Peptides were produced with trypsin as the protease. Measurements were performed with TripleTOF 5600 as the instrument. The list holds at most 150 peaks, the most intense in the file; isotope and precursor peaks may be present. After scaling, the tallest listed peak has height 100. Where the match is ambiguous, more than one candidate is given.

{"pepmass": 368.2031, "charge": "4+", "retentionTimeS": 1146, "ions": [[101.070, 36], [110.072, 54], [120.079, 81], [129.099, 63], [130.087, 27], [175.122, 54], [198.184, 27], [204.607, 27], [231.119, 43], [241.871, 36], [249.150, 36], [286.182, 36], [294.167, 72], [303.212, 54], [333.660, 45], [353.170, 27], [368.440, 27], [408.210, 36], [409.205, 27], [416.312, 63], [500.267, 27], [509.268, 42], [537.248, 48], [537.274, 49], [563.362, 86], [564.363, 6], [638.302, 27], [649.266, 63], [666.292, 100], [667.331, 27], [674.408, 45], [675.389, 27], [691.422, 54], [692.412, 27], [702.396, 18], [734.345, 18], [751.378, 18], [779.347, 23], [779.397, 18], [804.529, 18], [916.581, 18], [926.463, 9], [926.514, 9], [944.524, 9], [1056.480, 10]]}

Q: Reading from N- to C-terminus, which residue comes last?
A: Arginine [R].

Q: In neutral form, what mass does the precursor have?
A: (m/z − 1.00728) × 4 = 1468.783 Da.

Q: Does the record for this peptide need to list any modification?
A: No reportable modification.

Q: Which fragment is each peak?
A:
175.122 y_1
303.212 y_2
563.362 y_4
691.422 y_5
294.167 b_2
408.210 b_3
204.607 b_3 2+
537.248 b_4
666.292 b_5
286.182 y_2-NH3
674.408 y_5-NH3
649.266 b_5-NH3
638.302 a_5
101.070 Q immonium
110.072 H immonium
120.079 F immonium
564.363 y_4 13C

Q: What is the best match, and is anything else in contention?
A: RHNEEIQFLKR
Assignment confidence: high, 99%

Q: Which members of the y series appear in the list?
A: y1, y2, y4 and y5.

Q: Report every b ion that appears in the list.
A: b2, b3, b4 and b5.

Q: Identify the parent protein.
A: Axonemal dynein light intermediate polypeptide 1 (DNALI1, G1T058), residues 242 to 252.

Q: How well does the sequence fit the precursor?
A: The error is -4.5 ppm relative to the theoretical m/z of 368.2048.